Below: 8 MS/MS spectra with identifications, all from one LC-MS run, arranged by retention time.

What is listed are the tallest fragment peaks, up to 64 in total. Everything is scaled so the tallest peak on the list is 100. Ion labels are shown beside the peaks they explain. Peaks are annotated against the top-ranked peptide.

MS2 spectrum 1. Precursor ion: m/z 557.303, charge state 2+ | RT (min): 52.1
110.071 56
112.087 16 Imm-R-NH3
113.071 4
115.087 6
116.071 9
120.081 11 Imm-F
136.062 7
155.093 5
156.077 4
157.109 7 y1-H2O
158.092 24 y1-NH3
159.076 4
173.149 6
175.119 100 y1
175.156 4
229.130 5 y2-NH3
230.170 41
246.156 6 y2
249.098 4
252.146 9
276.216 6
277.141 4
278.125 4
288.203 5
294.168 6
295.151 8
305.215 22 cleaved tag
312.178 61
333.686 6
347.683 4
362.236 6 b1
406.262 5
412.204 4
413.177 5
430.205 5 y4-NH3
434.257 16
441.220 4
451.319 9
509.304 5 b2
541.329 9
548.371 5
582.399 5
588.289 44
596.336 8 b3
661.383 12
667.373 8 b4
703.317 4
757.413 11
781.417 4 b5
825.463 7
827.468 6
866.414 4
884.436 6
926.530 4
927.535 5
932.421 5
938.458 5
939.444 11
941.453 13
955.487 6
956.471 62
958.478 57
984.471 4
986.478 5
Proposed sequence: (tmtpro)-GFSANSAR
Reliability: 99%
Molecular formula: C41[13C]7H77N13[15N]2O15
Precursor neutral mass: 1112.591 Da
Probably mixed in: (tmtpro)-K(tmtpro)QTDFEHR, charge 3, m/z 556.98; its peaks: y2 at 312.178, y3 at 441.220, y4 at 588.289, y5 at 703.317, y7 at 932.421

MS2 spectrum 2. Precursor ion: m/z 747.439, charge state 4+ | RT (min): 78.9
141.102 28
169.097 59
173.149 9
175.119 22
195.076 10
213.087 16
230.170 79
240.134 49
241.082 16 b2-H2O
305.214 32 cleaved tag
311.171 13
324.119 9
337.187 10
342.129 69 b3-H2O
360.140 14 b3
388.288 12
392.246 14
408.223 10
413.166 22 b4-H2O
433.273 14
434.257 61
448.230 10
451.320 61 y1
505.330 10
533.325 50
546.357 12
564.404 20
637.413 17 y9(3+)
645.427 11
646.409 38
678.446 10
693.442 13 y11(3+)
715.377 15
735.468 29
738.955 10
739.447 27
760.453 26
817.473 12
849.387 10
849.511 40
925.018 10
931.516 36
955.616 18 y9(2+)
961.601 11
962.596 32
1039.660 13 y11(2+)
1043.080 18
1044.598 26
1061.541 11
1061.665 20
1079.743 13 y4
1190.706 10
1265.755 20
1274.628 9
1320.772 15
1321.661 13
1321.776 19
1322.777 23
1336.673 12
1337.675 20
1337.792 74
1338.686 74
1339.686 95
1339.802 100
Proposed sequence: (ac)-SETAPAAPAAPAPAEK(tmtpro)TPVK(tmtpro)K(tmtpro)
Reliability: 90%
Molecular formula: C116[13C]21H227N27[15N]6O39
From protein: Histone H1.4 (H1-4, P10412)
Precursor neutral mass: 2985.727 Da
Probably mixed in: (tmtpro)-EVINGNIK(tmtpro), charge 2, m/z 747.96; its peaks: b2 at 533.325, y2 at 564.404, b3 at 646.409, y3 at 678.446, y4 at 735.468, b4 at 760.453, b5 at 817.473, y5 at 849.511, b6 at 931.516, y6 at 962.596, b7 at 1044.598, y7 at 1061.665

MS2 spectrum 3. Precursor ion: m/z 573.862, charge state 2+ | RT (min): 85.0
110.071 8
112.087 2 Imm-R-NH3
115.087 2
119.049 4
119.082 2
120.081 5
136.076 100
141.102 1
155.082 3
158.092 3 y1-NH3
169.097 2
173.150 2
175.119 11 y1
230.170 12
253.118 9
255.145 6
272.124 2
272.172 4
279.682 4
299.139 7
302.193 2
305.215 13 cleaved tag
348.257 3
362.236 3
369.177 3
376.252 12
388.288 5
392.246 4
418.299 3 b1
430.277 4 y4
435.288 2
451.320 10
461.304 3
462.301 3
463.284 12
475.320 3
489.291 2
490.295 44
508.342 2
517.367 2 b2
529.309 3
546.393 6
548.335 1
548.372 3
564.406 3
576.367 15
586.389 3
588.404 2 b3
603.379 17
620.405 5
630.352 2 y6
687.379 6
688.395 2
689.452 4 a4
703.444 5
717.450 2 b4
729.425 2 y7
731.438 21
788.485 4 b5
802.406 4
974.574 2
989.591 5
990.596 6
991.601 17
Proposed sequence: (tmtpro)-IVAEAIAR
Reliability: 90%
Molecular formula: C45[13C]7H92N12[15N]2O14
From protein: Chromodomain-helicase-DNA-binding protein 8 (CHD8, Q9HCK8)
Precursor neutral mass: 1145.709 Da

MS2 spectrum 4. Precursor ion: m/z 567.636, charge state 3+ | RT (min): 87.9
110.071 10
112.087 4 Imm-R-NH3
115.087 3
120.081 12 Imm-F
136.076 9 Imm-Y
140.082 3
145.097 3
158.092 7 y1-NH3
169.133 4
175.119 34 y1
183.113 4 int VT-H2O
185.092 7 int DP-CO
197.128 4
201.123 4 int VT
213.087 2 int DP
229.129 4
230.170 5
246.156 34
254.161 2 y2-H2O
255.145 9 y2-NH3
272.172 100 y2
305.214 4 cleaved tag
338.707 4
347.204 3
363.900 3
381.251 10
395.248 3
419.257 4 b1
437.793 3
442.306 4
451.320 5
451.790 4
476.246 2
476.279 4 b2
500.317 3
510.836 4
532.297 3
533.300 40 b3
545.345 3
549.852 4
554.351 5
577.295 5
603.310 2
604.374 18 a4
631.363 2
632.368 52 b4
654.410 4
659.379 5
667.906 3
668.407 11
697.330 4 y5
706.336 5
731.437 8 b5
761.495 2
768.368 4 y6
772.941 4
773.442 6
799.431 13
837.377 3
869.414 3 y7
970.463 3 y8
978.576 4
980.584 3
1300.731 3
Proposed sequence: (tmtpro)-NGGVVTTAFYDPR
Reliability: 99%
Molecular formula: C70[13C]7H118N18[15N]2O23
From protein: Large ribosomal subunit protein uL15m (MRPL15, Q9P015)
Precursor neutral mass: 1699.886 Da
Probably mixed in: (tmtpro)-LVRPLHSVEVMETETAR, charge 4, m/z 568.57; its peaks: y2 at 246.156, y3 at 347.204, y4 at 476.246, y5 at 577.295, y6 at 706.336, y7 at 837.377

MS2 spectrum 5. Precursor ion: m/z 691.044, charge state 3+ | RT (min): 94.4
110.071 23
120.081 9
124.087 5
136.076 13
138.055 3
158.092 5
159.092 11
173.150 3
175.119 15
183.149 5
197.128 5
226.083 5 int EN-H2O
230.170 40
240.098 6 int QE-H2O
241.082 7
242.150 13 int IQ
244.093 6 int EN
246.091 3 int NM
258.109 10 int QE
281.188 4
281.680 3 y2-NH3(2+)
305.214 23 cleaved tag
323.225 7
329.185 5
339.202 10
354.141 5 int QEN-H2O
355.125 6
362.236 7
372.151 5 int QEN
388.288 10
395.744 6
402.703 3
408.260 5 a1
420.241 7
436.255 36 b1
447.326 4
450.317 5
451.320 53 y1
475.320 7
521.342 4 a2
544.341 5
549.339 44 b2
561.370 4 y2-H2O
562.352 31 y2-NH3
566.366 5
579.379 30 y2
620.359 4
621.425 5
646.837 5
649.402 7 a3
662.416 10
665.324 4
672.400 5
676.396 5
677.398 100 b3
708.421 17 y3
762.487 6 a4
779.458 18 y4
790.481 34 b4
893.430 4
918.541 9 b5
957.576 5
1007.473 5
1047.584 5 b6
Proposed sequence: (tmtpro)-MIQIQENMAEQK(tmtpro)
Reliability: 99%
Molecular formula: C76[13C]14H153N19[15N]4O27S2
From protein: PHD finger protein 14 (PHF14, O94880)
Precursor neutral mass: 2070.110 Da

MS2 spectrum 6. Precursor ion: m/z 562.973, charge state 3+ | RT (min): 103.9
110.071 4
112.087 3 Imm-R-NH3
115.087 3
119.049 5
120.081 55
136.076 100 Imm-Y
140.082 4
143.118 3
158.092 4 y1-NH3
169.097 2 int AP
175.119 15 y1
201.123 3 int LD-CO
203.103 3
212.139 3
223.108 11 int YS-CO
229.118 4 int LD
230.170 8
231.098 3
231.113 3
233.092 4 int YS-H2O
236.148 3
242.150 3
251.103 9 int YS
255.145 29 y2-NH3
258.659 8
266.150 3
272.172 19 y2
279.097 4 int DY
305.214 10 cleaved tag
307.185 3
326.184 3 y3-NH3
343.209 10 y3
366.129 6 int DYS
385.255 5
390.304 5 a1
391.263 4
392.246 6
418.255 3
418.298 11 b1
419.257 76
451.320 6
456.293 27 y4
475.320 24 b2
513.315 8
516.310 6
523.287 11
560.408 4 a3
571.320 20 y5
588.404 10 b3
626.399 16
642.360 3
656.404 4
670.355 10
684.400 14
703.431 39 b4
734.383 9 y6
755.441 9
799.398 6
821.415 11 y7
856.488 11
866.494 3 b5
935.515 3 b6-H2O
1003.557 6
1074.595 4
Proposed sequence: (tmtpro)-LGLDYSYDLAPR
Reliability: 99%
Molecular formula: C71[13C]7H120N16[15N]2O23
From protein: Phospholipase B-like 1 (PLBD1, Q6P4A8)
Precursor neutral mass: 1685.897 Da
Probably mixed in: (tmtpro)-NPPAFTELQLPR, charge 3, m/z 562.99; its peaks: y3 at 385.255, y4 at 513.315, b2 at 516.310, y5 at 626.399, b4 at 684.400, y6 at 755.441, y7 at 856.488, y8 at 1003.557, y9 at 1074.595

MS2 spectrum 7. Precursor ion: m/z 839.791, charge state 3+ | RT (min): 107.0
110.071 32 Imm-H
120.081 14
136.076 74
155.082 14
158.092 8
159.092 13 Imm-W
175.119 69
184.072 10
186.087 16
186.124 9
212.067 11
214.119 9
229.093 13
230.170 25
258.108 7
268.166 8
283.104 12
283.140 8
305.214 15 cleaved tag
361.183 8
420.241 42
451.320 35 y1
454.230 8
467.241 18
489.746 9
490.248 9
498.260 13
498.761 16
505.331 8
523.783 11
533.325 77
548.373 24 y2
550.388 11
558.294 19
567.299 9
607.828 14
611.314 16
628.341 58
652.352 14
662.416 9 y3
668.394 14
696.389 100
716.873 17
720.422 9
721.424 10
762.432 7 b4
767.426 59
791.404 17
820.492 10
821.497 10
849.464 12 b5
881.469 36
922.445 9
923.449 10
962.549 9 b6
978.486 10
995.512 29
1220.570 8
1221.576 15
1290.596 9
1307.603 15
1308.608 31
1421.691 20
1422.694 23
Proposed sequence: (tmtpro)-ETLNSIWNVEDHINPK(tmtpro)
Reliability: 90%
Molecular formula: C100[13C]14H179N25[15N]4O34
From protein: Protein O-mannosyl-transferase 2 (POMT2, Q9UKY4)
Precursor neutral mass: 2516.351 Da

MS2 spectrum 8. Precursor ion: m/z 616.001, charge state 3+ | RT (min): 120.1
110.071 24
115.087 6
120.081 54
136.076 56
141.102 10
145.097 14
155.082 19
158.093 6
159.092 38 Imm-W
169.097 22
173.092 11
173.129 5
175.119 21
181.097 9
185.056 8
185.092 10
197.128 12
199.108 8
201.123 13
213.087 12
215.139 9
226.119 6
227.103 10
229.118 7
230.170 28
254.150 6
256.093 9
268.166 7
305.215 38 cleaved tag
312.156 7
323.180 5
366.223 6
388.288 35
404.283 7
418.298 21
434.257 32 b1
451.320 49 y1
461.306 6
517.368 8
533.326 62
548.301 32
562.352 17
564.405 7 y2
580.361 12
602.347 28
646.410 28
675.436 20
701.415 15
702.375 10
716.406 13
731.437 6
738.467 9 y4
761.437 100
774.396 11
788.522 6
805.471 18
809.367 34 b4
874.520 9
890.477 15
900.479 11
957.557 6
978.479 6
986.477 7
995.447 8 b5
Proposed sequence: (tmtpro)-EMEDWISSLK(tmtpro)
Reliability: 99%
Molecular formula: C70[13C]14H134N14[15N]4O25S
From protein: Diacylglycerol kinase eta (DGKH, Q86XP1)
Precursor neutral mass: 1844.981 Da

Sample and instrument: Biological source: Homo sapiens. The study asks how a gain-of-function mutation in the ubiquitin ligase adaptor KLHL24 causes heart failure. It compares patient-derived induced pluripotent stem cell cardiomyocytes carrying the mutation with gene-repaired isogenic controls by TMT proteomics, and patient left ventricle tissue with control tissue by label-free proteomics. The proteins were cleaved with trypsin. Note that the data were acquired on Orbitrap Exploris 480 with HCD fragmentation.